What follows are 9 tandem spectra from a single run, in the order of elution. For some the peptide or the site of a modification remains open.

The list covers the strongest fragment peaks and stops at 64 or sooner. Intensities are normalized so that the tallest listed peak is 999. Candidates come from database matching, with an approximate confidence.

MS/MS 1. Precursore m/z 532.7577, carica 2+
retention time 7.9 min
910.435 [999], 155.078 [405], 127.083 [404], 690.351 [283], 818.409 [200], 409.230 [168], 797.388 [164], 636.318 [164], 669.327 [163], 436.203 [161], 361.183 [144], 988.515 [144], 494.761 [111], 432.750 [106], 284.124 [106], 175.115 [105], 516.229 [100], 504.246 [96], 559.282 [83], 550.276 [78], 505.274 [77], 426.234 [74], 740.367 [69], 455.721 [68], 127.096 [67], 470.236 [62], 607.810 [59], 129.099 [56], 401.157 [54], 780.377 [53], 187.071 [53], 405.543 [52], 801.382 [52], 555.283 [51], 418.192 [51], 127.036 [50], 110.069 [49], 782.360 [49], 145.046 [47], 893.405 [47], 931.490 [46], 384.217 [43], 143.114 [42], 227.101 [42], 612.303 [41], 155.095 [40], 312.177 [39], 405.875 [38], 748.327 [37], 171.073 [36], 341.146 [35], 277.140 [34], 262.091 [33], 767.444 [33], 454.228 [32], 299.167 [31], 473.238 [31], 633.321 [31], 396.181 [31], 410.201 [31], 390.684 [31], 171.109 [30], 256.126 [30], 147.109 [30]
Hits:
* GPP[+15.9949]GAGGP[+15.9949]P[+15.9949]GPR - unlikely, 35%
* GPP[+15.9949]GAGGPP[+15.9949]GP[+15.9949]R - unlikely, 35%
The doubt is over which residue is modified.
Explained peaks for the leading candidate:
y(10) 910.435
b(2) 155.078
y(9) 797.388
y(7) 669.327
int. GP[+15.9949]P[+15.9949] 284.124
y(1) 175.115
y(11)^2 504.246
y(8) 740.367
y(10)^2 455.721
y(5) 555.283
y(10)-NH3 893.405
y(6) 612.303
int. GGP[+15.9949]P[+15.9949] 341.146
b(5) 396.181
y(9)-NH3^2 390.684

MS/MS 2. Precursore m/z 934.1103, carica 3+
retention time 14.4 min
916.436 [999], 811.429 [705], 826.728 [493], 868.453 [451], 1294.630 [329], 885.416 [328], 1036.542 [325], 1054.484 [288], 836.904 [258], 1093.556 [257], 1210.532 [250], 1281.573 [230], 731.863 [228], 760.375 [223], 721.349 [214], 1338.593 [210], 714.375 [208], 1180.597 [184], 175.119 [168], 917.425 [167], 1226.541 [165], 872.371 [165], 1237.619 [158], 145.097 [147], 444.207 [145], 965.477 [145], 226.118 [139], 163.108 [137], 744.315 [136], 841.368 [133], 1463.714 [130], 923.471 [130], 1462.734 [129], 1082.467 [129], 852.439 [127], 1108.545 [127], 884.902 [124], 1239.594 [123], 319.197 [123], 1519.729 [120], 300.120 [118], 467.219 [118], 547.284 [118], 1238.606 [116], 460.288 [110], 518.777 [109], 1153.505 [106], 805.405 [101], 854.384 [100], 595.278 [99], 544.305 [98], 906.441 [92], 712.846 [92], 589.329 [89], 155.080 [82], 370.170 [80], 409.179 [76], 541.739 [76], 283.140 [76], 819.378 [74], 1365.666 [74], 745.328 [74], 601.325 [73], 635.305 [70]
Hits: none found

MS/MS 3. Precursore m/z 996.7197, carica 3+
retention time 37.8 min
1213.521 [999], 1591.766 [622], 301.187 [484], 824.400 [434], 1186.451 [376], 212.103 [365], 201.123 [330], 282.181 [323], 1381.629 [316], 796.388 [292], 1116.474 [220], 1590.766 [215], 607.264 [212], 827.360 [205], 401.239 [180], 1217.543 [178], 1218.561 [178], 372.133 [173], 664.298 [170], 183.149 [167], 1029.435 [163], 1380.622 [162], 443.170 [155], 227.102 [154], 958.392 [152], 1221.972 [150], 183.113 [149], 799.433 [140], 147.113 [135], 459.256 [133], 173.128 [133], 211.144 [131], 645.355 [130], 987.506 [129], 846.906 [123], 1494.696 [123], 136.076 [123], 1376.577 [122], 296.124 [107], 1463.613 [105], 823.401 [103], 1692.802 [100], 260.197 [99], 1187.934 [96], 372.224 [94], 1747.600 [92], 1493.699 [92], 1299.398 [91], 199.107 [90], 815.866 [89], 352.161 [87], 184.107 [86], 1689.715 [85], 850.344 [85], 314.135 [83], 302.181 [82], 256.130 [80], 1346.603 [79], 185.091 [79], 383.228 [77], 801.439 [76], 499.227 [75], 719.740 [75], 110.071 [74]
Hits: no reliable match

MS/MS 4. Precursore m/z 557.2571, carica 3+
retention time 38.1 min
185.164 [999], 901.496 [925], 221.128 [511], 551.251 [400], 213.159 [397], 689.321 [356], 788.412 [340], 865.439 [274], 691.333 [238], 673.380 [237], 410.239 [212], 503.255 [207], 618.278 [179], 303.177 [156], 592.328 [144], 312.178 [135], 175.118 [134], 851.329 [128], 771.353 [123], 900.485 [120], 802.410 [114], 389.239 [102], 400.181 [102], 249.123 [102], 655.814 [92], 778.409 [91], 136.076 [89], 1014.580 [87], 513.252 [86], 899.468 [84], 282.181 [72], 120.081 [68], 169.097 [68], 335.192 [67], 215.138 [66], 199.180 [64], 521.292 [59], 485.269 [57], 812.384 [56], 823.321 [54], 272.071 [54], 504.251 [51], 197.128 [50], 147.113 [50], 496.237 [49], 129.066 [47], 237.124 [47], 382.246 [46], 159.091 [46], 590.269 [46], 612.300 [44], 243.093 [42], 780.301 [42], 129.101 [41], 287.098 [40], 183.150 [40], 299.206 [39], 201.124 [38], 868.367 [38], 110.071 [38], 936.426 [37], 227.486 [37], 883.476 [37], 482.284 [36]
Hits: unidentified

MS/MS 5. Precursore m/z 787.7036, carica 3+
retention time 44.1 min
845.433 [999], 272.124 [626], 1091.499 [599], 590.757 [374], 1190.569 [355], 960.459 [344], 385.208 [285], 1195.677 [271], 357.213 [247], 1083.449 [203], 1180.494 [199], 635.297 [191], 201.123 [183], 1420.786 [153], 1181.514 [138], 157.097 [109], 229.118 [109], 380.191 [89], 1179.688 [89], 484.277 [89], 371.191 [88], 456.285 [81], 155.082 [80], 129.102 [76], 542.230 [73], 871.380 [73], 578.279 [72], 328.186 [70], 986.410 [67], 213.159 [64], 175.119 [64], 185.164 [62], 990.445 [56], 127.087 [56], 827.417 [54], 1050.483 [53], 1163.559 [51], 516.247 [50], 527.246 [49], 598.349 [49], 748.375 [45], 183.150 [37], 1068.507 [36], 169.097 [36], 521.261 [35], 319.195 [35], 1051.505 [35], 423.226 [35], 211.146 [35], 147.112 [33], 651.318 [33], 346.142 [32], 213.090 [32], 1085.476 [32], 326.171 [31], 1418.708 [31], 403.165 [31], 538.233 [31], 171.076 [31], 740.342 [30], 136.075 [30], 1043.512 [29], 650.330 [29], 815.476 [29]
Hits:
* LDGN[+0.9840]HITQTSLPPDMYEC[+57.0215]LR - probable, 90%
Precursor error: +4.8 ppm | Intensity explained: 22%
Explained peaks:
y(9)^2 590.757
y(8) 1083.449
y(9) 1180.494
a(2) 201.123
b(2) 229.118
y(8)^2 542.230
y(6) 871.380
y(7) 986.410
y(1) 175.119
b(10)-H2O 1050.483
b(11)-H2O 1163.559
b(10) 1068.507
int. LPPD 423.226
b(6) 651.318
b(19)-NH3^2 1085.476
int. EC[+57.0215]L 403.165
b(5) 538.233
y(5) 740.342
immonium Y 136.075

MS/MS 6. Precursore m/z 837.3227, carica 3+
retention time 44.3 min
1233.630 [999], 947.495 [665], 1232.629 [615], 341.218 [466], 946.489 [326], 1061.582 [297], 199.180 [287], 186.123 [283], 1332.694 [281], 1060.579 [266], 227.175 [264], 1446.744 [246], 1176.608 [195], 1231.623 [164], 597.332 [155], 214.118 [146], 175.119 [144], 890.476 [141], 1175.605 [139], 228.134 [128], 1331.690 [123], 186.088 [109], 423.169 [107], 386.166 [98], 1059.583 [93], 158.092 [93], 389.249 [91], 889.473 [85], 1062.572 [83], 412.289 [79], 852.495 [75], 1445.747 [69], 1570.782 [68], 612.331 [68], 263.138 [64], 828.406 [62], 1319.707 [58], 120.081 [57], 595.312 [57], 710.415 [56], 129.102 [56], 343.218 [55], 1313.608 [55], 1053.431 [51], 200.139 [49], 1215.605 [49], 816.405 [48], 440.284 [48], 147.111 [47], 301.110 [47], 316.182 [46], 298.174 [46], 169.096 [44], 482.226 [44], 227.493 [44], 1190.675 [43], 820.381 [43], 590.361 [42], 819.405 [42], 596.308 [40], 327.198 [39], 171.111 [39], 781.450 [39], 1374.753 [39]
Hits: unassigned

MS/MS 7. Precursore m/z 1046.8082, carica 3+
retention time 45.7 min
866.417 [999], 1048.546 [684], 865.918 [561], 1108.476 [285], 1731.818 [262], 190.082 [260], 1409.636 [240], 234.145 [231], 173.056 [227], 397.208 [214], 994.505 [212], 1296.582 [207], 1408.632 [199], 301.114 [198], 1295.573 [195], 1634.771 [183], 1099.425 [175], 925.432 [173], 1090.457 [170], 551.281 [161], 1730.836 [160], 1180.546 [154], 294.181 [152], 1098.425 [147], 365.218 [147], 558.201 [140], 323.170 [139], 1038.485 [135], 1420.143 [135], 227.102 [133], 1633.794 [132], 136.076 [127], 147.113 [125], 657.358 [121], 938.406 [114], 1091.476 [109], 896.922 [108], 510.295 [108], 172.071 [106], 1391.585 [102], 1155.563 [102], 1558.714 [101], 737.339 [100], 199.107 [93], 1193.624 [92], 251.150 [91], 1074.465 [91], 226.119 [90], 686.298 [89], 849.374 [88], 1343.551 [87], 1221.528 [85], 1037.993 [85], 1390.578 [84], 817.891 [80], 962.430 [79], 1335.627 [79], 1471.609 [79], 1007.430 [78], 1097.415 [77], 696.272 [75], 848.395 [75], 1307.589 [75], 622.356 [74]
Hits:
* N[+0.9840]GQPESEDKYGTTPPQLDADSSYFLYSK - likely, 80%
* NGQ[+0.9840]PESEDKYGTTPPQLDADSSYFLYSK - unlikely, 10%
The doubt is over which residue is modified.
Explained peaks for the leading candidate:
y(15)^2 13C 866.417
y(15)^2 865.918
y(2) 234.145
b(2) 173.056
y(3) 397.208
y(8) 994.505
y(11) 13C 1296.582
b(3) 301.114
y(11) 1295.573
int. PPQLD 551.281
y(15) 1730.836
y(10) 1180.546
int. PESED 558.201
int. PPQ 323.170
y(14) 1633.794
immonium Y 136.076
y(1) 147.113
y(5) 657.358
y(4) 510.295
b(13)-NH3 1391.585
y(3)^2 199.107
int. PESEDK 686.298
b(13)-H2O 1390.578
b(13)-NH3^2 696.272

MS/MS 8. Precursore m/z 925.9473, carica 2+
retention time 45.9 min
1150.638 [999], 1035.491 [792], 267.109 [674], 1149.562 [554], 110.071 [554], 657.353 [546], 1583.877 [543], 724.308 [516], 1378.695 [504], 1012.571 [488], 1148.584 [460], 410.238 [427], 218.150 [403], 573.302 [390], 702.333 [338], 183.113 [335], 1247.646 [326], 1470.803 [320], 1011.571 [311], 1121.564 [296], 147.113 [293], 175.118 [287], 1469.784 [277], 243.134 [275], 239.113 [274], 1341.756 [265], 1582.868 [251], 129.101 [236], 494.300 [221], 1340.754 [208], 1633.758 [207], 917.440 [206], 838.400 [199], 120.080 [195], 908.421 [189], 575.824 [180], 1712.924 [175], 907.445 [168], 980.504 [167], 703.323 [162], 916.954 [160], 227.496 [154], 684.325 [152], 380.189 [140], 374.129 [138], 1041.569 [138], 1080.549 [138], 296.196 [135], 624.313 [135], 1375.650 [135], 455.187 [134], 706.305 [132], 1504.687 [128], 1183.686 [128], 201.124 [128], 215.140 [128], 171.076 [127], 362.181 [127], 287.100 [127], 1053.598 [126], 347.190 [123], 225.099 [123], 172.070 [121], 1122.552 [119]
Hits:
* NGDSVMVLPTIPEEEAK, carrying a sodium ion in place of a proton (+21.982 Da) at an undetermined site - probable, 90%
Explained peaks:
y(9) 1035.491
y(6) 724.308
y(12) 1378.695
y(10) 1148.584
y(2) 218.150
y(11) 1247.646
y(1) 147.113
y(1)-H2O 129.101
b(15) 1633.758
p-NH3^2 917.440
p-H2O^2 916.954
b(4) 374.129
b(13) 1375.650
b(5)-H2O 455.187
y(6)-H2O 706.305
b(14) 1504.687
y(2)-NH3 201.124
b(3) 287.100
y(3) 347.190
b(2) 172.070

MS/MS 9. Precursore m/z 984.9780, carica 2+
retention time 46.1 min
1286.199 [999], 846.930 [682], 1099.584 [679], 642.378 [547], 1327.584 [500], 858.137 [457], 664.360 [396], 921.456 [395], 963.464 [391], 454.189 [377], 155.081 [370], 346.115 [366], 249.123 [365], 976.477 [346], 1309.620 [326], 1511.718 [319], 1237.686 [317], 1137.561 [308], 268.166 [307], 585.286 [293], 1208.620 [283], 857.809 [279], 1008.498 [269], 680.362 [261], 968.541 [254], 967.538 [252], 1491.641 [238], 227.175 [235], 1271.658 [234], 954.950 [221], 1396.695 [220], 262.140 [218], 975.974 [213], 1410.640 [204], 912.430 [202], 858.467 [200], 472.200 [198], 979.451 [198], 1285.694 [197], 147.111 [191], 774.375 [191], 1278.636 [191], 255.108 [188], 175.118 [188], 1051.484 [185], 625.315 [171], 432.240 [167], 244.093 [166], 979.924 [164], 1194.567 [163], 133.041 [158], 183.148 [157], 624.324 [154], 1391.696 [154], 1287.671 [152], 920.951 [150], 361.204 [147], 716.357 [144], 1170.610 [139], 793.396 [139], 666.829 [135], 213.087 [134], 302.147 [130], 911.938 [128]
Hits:
* EFPGFLENQKDPLAVDK + a sodium ion in place of a proton (+21.982 Da) (site open) - probable, 90%
Explained peaks:
y(15)^2 846.930
y(6) 642.378
b(11) 1327.584
a(2) 249.123
p-NH3^2 976.477
y(2) 262.140
p-H2O^2 975.974
y(1) 147.111
y(11) 1278.636
y(4) 432.240
y(12) 1391.696
y(3) 361.204
int. FPG 302.147
b(16)^2 911.938

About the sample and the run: Sample source (organism): Bos taurus. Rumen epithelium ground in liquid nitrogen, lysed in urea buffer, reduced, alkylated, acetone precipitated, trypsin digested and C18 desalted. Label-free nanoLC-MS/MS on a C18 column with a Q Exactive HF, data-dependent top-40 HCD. Sample details: strain: Holstein; material: rumen epithelium. Proteins were subjected to digestion with trypsin. The mass spectrometer used was Q Exactive HF, with HCD as the fragmentation method.